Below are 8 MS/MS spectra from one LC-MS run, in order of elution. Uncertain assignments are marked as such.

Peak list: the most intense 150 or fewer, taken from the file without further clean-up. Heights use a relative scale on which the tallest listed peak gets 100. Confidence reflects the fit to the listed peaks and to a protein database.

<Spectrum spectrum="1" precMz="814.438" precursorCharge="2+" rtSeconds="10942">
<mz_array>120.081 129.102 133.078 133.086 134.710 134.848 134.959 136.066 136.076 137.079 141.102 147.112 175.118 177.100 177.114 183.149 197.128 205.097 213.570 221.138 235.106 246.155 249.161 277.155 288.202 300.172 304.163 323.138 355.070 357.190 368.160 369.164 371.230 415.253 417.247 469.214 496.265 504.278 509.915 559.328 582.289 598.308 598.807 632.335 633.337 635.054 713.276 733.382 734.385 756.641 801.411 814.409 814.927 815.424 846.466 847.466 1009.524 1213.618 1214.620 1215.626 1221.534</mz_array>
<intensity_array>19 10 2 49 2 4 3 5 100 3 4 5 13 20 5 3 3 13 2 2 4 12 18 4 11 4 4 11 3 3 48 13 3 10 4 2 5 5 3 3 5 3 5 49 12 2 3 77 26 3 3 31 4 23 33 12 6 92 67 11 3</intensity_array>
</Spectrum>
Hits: not identified

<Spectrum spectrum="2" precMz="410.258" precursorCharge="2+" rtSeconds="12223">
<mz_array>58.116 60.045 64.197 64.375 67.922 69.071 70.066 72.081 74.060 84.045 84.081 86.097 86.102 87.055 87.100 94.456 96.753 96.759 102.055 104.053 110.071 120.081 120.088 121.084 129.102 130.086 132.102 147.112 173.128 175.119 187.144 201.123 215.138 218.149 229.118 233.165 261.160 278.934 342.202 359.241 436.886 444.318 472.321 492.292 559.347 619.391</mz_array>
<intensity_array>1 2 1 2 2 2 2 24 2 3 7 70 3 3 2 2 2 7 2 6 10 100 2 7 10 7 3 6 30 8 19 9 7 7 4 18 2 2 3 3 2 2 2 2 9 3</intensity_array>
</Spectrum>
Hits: no reliable match

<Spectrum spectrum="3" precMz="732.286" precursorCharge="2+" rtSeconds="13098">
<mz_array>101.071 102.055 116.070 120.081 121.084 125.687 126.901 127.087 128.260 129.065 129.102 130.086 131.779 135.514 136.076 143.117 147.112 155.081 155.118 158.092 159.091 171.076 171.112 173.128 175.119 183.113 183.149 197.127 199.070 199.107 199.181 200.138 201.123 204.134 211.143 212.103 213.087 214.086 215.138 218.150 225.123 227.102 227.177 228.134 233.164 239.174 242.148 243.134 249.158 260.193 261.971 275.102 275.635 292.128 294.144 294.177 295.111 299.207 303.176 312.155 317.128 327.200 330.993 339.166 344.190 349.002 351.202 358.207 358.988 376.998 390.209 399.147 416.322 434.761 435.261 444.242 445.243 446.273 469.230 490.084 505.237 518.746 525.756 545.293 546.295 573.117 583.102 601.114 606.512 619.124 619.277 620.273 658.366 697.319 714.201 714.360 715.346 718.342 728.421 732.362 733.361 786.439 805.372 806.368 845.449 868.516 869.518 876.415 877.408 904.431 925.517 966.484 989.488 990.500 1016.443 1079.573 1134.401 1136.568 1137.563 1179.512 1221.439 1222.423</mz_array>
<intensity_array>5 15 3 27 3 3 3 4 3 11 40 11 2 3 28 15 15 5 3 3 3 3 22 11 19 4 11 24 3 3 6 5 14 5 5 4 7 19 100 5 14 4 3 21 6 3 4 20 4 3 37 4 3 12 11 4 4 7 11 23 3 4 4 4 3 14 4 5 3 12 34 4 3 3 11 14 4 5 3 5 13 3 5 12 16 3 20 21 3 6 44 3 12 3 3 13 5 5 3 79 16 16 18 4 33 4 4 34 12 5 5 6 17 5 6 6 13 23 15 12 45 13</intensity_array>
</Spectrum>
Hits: unassigned

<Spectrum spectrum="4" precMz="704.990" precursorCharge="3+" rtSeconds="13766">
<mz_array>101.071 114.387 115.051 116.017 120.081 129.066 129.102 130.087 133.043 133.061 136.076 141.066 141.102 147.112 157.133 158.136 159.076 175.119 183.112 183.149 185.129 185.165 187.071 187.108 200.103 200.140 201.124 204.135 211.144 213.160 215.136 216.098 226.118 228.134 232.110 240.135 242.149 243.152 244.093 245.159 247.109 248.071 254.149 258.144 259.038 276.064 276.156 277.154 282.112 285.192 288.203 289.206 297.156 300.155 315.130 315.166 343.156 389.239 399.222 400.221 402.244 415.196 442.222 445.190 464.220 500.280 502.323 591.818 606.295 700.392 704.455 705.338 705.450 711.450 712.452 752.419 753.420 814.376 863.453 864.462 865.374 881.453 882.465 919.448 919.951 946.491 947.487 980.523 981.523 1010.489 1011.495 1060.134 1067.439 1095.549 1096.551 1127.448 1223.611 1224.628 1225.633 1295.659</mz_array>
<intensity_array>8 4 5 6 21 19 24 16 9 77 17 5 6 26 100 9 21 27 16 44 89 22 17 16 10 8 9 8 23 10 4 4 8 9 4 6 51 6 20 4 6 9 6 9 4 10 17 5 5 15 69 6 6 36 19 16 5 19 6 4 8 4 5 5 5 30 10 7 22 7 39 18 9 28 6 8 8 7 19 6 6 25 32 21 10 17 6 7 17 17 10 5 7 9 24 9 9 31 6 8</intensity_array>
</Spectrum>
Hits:
1) DC(+57.02)PIFQGHGDC(+57.02)DPLVNLR: 0.85
2) anything else: 0.15
Modified residues: carbamidomethylation on C2 and carbamidomethylation on C11
Calculated monoisotopic mass: 2111.9517 Da
Residues the ladder does not order: D1-C2, P3-I4, F5-D10, C11-D12, P13-V15
Fragment matches: 288.203: y2, 711.450: y6, 175.119: y1, 919.448: y16²⁺, 120.081: F immonium, 276.064: b2, 919.951: y16²⁺ 13C, 248.071: a2, 133.043: C(cam) immonium, 1127.448: b10, 402.244: y3, 101.071: Q immonium, 814.376: y14²⁺, 289.206: y2 13C, 712.452: y6 13C
Looks chimeric with: IAGADVESYLLEK (2+, m/z 704.37): 147.112: y1, 185.129: b2, 242.149: b3, 276.156: y2, 389.239: y3, 502.323: y4, 752.419: y6, 881.453: y7, 980.523: y8, 1095.549: y9, 1223.611: y11

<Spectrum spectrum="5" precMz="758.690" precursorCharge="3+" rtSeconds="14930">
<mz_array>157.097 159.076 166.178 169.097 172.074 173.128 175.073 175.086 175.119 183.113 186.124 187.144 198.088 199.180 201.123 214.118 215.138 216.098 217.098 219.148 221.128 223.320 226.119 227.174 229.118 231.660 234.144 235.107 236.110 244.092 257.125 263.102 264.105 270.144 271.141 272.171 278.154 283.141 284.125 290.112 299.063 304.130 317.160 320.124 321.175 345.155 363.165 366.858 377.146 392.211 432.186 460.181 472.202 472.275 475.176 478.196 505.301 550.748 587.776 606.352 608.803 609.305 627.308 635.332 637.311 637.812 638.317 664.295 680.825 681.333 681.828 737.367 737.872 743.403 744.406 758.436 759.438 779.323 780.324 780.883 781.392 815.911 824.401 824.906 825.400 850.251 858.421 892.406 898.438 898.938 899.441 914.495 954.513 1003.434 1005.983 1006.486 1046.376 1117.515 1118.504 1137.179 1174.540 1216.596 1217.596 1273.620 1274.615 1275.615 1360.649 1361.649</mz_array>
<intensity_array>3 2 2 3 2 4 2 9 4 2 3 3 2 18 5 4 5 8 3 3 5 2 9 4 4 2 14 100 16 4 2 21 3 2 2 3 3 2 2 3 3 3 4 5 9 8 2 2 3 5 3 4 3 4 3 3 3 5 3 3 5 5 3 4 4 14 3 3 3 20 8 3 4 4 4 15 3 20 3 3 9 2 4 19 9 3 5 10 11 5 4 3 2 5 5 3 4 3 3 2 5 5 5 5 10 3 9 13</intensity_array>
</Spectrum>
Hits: unassigned
Seems to contain ions of: VGNPFDDIDQGPQIDEEQMK (3+, m/z 759.01): 157.097: b2, 271.141: b3, 278.154: y2, 664.295: y5, 779.323: y6, 892.406: y7, 1117.515: y9, 1174.540: y10

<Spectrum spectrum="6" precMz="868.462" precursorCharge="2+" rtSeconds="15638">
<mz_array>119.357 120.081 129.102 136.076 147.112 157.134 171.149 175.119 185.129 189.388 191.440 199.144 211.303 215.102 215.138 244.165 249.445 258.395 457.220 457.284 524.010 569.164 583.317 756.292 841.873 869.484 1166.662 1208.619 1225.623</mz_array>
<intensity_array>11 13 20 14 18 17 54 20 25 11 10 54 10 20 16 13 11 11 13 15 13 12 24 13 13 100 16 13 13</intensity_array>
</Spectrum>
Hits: unassigned

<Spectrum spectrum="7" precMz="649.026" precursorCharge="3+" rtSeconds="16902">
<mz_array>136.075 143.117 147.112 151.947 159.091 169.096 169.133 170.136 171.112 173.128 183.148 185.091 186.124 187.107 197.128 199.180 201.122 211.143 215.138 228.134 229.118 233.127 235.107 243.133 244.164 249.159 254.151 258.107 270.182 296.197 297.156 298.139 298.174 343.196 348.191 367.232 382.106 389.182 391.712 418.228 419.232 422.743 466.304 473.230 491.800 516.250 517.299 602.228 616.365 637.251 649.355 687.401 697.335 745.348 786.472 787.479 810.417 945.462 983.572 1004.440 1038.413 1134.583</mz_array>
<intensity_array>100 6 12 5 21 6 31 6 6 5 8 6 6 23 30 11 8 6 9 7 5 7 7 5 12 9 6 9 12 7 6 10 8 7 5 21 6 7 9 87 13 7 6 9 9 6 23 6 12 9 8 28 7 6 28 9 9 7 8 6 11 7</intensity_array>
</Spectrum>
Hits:
1) QAYGLTELSPVVAVVPSSK: 0.90
Modified residues: none
Calculated monoisotopic mass: 1944.0568 Da
Residues the ladder does not order: Q1-S9, P10-V11, P16-S18
Fragment matches: 136.075: Y immonium, 418.228: y4, 169.133: int PV-CO, 197.128: int PV, 687.401: y7, 786.472: y8, 517.299: y5, 367.232: int PVVA, 419.232: y4 13C, 616.365: y6, 270.182: int VVA, 147.112: y1, 787.479: y8 13C, 215.138: int LT, 491.800: y10²⁺, 298.174: int LSP, 201.122: int LS, 235.107: int AY, 296.197: int PVV, 945.462: b9-H2O, 516.250: b5-NH3, 185.091: int SP, 466.304: int PVVAV, 745.348: b7-H2O, 171.112: int GL, 170.136: int PV-CO 13C, 143.117: int GL-CO, 173.128: int LS-CO, 243.133: int EL

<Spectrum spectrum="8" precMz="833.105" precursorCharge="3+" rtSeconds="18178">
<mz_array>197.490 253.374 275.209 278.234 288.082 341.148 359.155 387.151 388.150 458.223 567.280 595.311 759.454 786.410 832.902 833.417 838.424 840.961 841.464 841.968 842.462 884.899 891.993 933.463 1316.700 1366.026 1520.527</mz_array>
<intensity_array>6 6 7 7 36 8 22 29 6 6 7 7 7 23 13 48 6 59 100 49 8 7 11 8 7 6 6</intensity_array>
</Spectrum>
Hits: no peptide assigned

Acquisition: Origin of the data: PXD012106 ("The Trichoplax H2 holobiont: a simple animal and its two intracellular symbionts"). This one is from Trichoplax sp. H2. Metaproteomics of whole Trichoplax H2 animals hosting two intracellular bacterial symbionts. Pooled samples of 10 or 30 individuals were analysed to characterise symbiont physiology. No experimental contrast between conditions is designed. Sample conditions: material: whole animals. Digestion: trypsin. The spectra come from Q Exactive, and fragmentation was by HCD.